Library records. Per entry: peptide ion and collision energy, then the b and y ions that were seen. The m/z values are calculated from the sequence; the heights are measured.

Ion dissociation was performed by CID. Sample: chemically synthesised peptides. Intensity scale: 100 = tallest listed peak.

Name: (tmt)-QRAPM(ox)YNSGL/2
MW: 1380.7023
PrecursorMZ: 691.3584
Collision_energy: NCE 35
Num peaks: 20
276.155 2 y3
358.229 10 b1
390.198 4 y4
415.231 11 b5++
496.763 10 b6++
512.748 3 y9++
514.330 16 b2
553.262 31 y5
553.784 44 b7++
585.367 37 b3
597.300 51 b8++
625.811 63 b9++
682.420 100 b4
700.297 1 y6
797.350 16 y7
829.455 5 b5
868.387 8 y8
992.518 6 b6
1024.488 8 y9
1106.561 3 b7

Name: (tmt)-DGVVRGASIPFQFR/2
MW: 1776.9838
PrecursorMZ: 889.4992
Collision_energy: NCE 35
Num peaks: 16
345.197 2 b1
402.219 1 b2
501.287 2 b3
542.819 2 b9++
600.355 2 b4
688.893 1 y12++
694.367 6 y5
717.404 100 y13++
728.909 7 b12++
756.457 3 b5
802.443 5 b13++
807.451 2 y6
813.478 1 b6
1022.542 5 y9
1084.631 4 b9
1603.879 2 b13

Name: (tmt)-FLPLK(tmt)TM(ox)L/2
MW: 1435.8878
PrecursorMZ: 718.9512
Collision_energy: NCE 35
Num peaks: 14
377.239 53 b1
474.293 3 y6++
490.323 82 b2
529.362 28 b5++
530.836 2 y7++
579.886 26 b6++
587.375 7 b3
653.404 98 b7++
700.460 14 b4
737.443 5 y4
850.527 2 y5
947.580 100 y6
1057.717 2 b5
1060.664 26 y7

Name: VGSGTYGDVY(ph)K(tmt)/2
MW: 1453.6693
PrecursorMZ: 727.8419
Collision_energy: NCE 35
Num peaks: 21
301.151 3 b4
376.276 24 y1
402.198 9 b5
445.715 2 y5++
527.246 15 y6++
565.262 10 b6
577.770 7 y7++
606.281 13 y8++
619.305 86 y2
622.283 3 b7
649.797 18 y9++
678.308 36 y10++
718.374 81 y3
737.310 7 b8
833.401 33 y4
836.378 9 b9
890.422 100 y5
1053.486 45 y6
1079.408 5 b10
1154.533 4 y7
1298.587 5 y9